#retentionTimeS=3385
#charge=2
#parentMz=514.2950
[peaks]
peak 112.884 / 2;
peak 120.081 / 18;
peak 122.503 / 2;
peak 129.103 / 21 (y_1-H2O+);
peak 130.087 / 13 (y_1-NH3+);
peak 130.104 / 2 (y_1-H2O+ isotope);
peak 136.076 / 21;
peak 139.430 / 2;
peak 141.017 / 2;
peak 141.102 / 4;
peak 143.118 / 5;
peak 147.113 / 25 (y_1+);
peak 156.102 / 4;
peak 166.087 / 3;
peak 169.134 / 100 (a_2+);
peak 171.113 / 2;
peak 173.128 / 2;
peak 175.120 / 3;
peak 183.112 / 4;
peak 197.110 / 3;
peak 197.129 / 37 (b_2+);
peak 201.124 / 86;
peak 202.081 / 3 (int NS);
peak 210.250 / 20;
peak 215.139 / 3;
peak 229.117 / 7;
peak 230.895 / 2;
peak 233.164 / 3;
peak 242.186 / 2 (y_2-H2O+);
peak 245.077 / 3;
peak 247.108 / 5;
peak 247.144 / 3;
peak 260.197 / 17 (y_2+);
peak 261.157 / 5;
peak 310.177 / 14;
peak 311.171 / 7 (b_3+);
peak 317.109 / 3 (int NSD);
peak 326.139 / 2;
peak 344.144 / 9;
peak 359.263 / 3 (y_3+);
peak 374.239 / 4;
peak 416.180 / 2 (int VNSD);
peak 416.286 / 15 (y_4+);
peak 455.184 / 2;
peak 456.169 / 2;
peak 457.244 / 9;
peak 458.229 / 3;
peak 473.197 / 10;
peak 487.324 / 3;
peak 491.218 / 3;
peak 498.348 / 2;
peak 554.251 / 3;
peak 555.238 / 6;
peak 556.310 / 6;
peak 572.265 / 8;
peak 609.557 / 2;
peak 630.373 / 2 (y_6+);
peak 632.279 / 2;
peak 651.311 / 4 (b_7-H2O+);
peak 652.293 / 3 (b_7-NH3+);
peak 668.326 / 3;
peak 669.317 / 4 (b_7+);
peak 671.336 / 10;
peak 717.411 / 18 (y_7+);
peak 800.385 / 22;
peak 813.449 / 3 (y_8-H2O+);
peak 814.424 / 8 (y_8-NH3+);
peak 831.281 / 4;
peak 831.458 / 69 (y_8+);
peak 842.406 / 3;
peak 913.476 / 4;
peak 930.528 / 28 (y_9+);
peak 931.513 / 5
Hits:
  PVNSDVGVLK (prob. 99%)
Mods: none; Calculated mass: 1026.5710 Da; Bonds covered: 8 of 9; Protein match: Coatomer subunit delta (ARCN1, P48444); Order not shown by the fragments: D5-V6

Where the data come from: The sample was obtained from Homo sapiens. Digestion of the proteins employed trypsin. Instrument = LTQ Orbitrap; fragmentation = HCD.